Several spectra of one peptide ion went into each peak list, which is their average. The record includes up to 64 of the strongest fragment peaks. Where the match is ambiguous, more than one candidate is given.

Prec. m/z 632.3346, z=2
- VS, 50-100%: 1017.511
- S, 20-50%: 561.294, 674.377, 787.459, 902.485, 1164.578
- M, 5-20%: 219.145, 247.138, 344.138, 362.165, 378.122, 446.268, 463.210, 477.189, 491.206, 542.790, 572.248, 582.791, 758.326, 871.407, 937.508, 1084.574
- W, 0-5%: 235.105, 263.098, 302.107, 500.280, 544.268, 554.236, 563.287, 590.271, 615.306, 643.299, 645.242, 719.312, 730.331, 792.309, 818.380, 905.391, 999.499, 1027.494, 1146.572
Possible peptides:
* VFDDIIDWLK 0.99
Mods: none
Chemical formula: C61H90N12O17
Bonds covered: 7 of 9
Peak labels: 446.268 y3 +WLK; 561.294 y4 +D; 674.377 y5 +I; 787.459 y6 +I; 902.485 y7 +D; 1017.511 y8 +D; 1164.578 y9 +F; 582.791 y9++; 247.138 b2 +VF; 362.165 b3 +D; 477.189 b4 +D; 590.271 b5 +I; 818.380 b7 +ID; 544.268 y4-NH3; 999.499 y8-H2O; 1146.572 y9-H2O; 219.145 a2; 235.105 internal FD-CO; 263.098 internal FD; 302.107 internal DW; 344.138 internal DDI; 378.122 internal FDD; 491.206 internal FDDI

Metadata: Sample from Zea mays. Acquired with CID fragmentation.